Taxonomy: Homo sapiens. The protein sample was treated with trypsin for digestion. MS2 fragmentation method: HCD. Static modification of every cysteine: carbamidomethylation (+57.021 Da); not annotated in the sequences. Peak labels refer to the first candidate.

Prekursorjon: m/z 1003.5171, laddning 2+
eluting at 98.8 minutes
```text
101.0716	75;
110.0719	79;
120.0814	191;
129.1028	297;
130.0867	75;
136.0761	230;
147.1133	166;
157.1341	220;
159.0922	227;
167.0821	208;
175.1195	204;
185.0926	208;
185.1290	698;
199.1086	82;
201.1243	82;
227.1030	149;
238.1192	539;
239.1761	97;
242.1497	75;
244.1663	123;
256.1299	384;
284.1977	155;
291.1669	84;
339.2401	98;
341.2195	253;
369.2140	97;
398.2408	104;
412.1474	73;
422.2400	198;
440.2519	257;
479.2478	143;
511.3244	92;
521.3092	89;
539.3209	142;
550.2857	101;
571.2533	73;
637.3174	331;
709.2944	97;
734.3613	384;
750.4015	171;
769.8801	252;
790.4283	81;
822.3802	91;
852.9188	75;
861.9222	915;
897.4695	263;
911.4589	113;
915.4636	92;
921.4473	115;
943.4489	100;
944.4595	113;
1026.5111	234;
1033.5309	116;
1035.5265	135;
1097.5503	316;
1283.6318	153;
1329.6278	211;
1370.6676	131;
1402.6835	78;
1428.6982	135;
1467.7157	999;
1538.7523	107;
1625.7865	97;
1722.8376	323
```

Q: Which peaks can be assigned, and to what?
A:
| m/z | ion |
|---|---|
| 147.1133 | y1 +K |
| 291.1669 | y3 +SG |
| 479.2478 | y5 +ST |
| 550.2857 | y6 +A |
| 637.3174 | y7 +S |
| 750.4015 | y8 +L |
| 897.4695 | y9 +F |
| 1026.5111 | y10 +E |
| 1097.5503 | y11 +A |
| 1283.6318 | y12 +W |
| 1370.6676 | y13 +S |
| 1467.7157 | y14 +P |
| 734.3613 | y14²⁺ |
| 1538.7523 | y15 +A |
| 769.8801 | y15²⁺ |
| 1625.7865 | y16 +S |
| 1722.8376 | y17 +P |
| 861.9222 | y17²⁺ |
| 911.4589 | y18²⁺ +V |
| 185.1290 | b2 +LA |
| 284.1977 | b3 +V |
| 539.3209 | b6 +PSA |
| 129.1028 | y1-H2O |
| 130.0867 | y1-NH3 |
| 852.9188 | y17-H2O²⁺ |
| 521.3092 | b6-H2O |
| 157.1341 | a2 |
| 511.3244 | a6 |
| 167.0821 | int PS-H2O |
| 185.0926 | int PS |
| 201.1243 | int LS |
| 238.1192 | int PSA-H2O |
| 256.1299 | int PSA |
| 571.2533 | int PSWAE |
| 120.0814 | imm F |
| 159.0922 | imm W |

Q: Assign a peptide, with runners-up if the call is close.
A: LAVPSAPSWAEFLSASTSGK
Match probability: 99%

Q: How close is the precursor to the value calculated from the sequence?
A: Expected m/z 1003.5151; deviation +2.0 ppm.

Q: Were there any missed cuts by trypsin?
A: There are none.

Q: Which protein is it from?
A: Calmodulin-binding transcription activator 2 (CAMTA2, O94983), residues 1011 to 1030.